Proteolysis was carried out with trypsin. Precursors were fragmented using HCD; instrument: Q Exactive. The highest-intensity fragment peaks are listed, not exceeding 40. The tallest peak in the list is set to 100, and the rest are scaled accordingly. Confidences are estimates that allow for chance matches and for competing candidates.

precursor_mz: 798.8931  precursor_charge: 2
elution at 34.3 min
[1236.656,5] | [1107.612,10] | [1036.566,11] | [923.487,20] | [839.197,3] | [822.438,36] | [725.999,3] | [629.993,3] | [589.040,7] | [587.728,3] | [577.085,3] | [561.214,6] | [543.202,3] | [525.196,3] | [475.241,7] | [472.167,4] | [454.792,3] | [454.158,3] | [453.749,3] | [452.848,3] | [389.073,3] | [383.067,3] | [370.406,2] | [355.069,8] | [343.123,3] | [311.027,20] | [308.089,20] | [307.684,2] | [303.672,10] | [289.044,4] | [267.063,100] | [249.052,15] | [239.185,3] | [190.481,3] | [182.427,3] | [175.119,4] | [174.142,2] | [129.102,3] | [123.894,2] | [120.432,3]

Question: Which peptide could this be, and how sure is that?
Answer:
  DSGTEALTPHIWNR, probability 99%

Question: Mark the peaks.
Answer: y6 (822.44) | y7 (923.49) | y8 (1036.57) | y9 (1107.61) | y3 (475.24) | b6 (561.21) | y10 (1236.66) | b5-H2O (472.17) | y1 (175.12) | b6-H2O (543.20) | b4-H2O (343.12)

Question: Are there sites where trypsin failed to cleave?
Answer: No, none.

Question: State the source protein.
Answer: Protein PRRC2A (Prrc2a, Q7TSC1), residues 1596 to 1609.

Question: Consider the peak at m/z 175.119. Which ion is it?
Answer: Peak at m/z 175.119, assigned y1: the last residue (R), charge 1+.

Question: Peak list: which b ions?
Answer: b6.